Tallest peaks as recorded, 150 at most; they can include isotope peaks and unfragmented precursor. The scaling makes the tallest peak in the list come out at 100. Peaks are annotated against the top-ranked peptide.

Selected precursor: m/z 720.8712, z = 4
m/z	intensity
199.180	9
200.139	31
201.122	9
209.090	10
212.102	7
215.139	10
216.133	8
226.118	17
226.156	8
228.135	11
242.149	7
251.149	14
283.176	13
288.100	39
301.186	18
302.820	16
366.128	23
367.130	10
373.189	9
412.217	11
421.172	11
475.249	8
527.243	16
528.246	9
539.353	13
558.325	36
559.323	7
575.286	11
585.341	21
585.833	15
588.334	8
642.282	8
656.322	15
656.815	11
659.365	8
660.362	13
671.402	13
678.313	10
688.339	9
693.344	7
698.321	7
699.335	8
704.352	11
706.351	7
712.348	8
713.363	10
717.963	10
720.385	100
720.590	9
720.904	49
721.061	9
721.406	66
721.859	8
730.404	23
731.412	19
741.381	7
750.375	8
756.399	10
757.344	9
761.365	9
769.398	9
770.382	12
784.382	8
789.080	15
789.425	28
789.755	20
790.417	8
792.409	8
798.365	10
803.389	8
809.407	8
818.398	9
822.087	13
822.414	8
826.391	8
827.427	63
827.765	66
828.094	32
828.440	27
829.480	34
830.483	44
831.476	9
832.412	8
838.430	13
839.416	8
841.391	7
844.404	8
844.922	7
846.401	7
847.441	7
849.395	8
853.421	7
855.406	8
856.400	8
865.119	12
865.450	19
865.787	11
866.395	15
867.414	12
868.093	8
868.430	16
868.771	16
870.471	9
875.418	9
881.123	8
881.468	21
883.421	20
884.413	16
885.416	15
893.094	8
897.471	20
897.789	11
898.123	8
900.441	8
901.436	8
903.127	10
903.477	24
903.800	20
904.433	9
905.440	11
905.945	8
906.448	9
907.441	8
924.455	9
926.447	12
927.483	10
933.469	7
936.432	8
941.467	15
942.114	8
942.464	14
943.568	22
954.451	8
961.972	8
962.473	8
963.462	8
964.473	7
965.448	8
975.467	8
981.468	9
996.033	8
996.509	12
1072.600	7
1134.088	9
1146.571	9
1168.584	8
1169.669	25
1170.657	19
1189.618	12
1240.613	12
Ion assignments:
ion	m/z
y5+	558.325
y6+	671.402
y9+	1072.600
y10+	1169.669
y10++	585.341
y13++	792.409
y14++	870.471
y19+++	789.080
y20+++	827.427
y21+++	865.119
y22+++	903.127
b2+	288.100
b13++	856.400
a3+	373.189
y5+ isotope	559.323
y20+++ isotope	827.765
y20+++ 2nd isotope	828.094
y21+++ isotope	865.450
y21+++ 2nd isotope	865.787
Top hit: (ac)-MNIDVEFHIRHNYPWSKLPTNVK 90%
PTMs: acetylation on the N-terminus | Molecular formula: C132H198N36O35S | Mass error: +0.6 ppm | Share of listed intensity explained: 19% | Backbone bonds with an ion: 10 of 22 | From protein: Protein FAM91A1 (Fam91a1, Q3UVG3) | Location: 1-23 | Species: Mus musculus | Neutral mass: 2879.456 Da | Residues the ladder does not order: V5-I9, H11-Y13, W15-K17, P19-K23
Probable co-eluting peptide: YSDMIVAAIQAEK (2+, m/z 719.87): b3+ 366.128, y4+ 475.249, y5+ 588.334, y6+ 659.365, y7+ 730.404, b9+ 964.473

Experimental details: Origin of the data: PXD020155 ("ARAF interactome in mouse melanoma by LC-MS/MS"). Biological source: Mus musculus. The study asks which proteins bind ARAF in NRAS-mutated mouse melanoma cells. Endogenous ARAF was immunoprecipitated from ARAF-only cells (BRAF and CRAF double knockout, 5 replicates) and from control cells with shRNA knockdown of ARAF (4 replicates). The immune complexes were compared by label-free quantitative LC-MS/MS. Recorded for this sample: strain: NRAS-mutated mouse melanoma cells; material: cultured melanoma cells; medium: HAM F-12 with 10% fetal bovine serum; extract: anti-ARAF immunoprecipitation, on-bead tryptic digest. Proteins were cut into peptides with trypsin. The measurements used Q Exactive HF-X as the mass spectrometer and HCD for fragmentation.